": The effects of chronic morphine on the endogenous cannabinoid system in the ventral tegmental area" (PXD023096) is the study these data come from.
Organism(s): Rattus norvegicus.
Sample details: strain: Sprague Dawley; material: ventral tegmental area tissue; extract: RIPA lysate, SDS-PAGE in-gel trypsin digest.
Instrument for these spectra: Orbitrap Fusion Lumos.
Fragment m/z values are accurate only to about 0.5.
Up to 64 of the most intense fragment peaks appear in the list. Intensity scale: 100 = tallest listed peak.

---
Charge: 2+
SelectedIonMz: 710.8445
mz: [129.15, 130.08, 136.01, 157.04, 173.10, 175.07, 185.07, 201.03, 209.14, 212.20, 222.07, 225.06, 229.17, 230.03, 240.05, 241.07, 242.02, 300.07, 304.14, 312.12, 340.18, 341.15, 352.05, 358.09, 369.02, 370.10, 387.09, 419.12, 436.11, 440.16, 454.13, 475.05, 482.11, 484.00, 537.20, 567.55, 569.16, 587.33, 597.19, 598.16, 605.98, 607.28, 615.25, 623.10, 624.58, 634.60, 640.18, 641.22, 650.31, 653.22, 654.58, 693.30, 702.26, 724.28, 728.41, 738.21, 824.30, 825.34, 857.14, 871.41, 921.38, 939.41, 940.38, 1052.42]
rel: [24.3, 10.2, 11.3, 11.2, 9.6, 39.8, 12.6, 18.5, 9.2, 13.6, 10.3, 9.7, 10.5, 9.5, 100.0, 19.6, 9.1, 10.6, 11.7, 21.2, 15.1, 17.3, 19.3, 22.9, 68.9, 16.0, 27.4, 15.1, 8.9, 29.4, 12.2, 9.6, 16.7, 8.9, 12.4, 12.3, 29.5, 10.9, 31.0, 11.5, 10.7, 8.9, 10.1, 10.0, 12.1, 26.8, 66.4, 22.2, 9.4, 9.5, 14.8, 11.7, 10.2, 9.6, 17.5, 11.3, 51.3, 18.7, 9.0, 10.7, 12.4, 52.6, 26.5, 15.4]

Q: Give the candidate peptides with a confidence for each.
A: (-nh3)-QQELDLAAEQHR
Reliability: firm, 99%
Alternatives: none close

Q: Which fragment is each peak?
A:
y1-H2O: 157.04
y1: 175.07
b2-H2O: 222.07
b2: 240.05
y2: 312.12
a3: 341.15
b3-NH3: 352.05
b3: 369.02
b3 iso1: 370.10
y3: 440.16
a4: 454.13
b4: 482.11
y4: 569.16
b5: 597.19
b5 iso1: 598.16
y5: 640.18
y5 iso1: 641.22
y6-H2O or b6-NH3: 693.30
y7: 824.30
y7 iso1: 825.34
y8-H2O: 921.38
y8: 939.41
y8 iso1: 940.38
y9: 1052.42